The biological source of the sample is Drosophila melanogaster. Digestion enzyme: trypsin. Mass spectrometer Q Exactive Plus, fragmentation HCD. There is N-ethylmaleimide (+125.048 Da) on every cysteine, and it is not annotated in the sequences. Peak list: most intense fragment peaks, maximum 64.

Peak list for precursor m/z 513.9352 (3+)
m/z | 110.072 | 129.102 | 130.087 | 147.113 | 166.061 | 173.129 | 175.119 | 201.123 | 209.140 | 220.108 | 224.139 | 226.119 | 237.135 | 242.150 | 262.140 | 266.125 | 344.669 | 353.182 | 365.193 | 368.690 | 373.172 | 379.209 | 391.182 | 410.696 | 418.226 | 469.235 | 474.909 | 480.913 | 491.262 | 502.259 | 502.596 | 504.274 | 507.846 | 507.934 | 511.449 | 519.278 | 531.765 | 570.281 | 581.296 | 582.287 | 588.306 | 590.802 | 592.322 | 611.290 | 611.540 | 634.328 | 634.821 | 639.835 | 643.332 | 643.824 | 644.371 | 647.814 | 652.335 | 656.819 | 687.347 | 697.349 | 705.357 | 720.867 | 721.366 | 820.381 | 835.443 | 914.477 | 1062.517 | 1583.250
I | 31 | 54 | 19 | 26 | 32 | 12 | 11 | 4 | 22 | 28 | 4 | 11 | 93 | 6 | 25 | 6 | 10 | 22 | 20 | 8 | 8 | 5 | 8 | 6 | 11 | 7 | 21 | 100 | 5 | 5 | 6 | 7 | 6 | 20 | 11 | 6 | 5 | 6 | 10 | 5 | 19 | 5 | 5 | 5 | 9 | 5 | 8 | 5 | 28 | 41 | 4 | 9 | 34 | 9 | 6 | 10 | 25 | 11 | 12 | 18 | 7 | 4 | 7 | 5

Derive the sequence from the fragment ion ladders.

At charge 3+, a precursor m/z of 513.9352 gives a neutral mass of 1538.784 Da.

The y ions, taken from the C-terminus, build up from water plus a proton (19.018):
y1 147.113: +128.095 = K
y2 262.140: +115.027 = D
y3 391.182: +129.042 = E
y4 519.278: +128.096 = K
y5 705.357: +186.079 = W
y6 820.381: +115.024 = D
y8 1062.517: +242.136 = a gap that may be E + L/I, or K + N (this step gives no order)
From the end of the y ladder to the whole peptide (MH+): 477.27 = a gap, left open

b series, N-terminal residue first, counted from a proton (1.007):
b2 237.135: +236.128 = a gap that may be H + V (this step gives no order)
b3 365.193: +128.058 = Q
b5 592.322: +227.129 = a gap that may be A + R, or L/I + N, or Q + V (this step gives no order)
b7 835.443: +243.121 = a gap that may be D + K, or R + S (this step gives no order)

Across the two ladders, b 365.193 to the complement of y 1062.517: 113.09 = L/I
Across the two ladders, b 592.322 to the complement of y 1062.517: 114.04 = N
Across the two ladders, b 592.322 to the complement of y 820.381: 128.10 = K

Reading, N- to C-terminus: [gap 236.128]QLNKDWKEDK (unresolved stretches are given as masses). L is written for L/I.

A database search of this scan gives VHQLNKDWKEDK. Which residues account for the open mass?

236.128 Da is VH, whose residues add up to 236.127.
Peptide mass: 1538.784 Da (calculated).

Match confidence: confident
Matched peaks: 147.113 -> y1 | 262.140 -> y2 | 391.182 -> y3 | 519.278 -> y4 | 705.357 -> y5 | 353.182 -> y5++ | 820.381 -> y6 | 410.696 -> y6++ | 1062.517 -> y8 | 531.765 -> y8++ | 588.306 -> y9++ | 652.335 -> y10++ | 720.867 -> y11++ | 480.913 -> y11+++ | 237.135 -> b2 | 365.193 -> b3 | 592.322 -> b5 | 835.443 -> b7 | 418.226 -> b7++ | 639.835 -> b10++ | 697.349 -> b11++ | 129.102 -> y1-H2O | 130.087 -> y1-NH3 | 373.172 -> y3-H2O | 687.347 -> y5-H2O | 344.669 -> y5-NH3++ | 643.332 -> y10-H2O++ | 643.824 -> y10-NH3++ | 209.140 -> a2 | 507.934 -> parent-H2O+++ | 242.150 -> internal-QL | 266.125 -> internal-HQ | 379.209 -> internal-HQL | 110.072 -> imm. H | 721.366 -> y11++ isotope